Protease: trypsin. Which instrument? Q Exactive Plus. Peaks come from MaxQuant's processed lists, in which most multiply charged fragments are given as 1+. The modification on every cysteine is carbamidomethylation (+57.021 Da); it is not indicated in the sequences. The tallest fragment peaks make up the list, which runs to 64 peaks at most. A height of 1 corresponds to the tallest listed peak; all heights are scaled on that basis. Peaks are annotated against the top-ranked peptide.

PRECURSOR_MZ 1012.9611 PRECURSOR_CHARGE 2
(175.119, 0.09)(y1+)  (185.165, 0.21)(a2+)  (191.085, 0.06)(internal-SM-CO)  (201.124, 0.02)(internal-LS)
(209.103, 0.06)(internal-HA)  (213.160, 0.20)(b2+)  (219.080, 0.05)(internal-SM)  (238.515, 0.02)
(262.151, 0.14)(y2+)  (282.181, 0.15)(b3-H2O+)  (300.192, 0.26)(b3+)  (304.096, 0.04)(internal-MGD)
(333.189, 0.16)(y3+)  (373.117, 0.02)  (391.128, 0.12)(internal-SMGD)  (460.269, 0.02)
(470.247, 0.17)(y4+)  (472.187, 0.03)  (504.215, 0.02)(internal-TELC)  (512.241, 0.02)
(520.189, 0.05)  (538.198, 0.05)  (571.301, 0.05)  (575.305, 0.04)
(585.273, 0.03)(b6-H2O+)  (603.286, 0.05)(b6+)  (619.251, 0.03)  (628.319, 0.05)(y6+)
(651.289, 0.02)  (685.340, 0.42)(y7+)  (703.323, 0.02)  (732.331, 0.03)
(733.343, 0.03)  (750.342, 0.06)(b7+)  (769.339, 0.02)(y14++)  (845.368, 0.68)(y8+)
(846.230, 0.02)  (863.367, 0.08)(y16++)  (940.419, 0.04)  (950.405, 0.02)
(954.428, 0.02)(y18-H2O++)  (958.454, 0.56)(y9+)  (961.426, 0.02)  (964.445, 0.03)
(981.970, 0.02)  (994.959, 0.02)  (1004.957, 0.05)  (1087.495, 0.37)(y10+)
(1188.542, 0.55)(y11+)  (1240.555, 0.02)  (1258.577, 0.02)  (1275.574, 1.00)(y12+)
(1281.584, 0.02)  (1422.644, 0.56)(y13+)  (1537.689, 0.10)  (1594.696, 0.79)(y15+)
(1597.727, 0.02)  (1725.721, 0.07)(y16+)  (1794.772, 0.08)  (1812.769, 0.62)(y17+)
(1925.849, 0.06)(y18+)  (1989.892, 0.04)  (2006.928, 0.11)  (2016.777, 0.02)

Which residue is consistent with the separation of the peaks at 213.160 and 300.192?
The residue matching the gap of 87.032 is serine (S), residue mass 87.032.

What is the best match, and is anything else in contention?
VLSMGDFSTELCGGTHASR 0.99

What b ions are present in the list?
b2, b3, b6 and b7.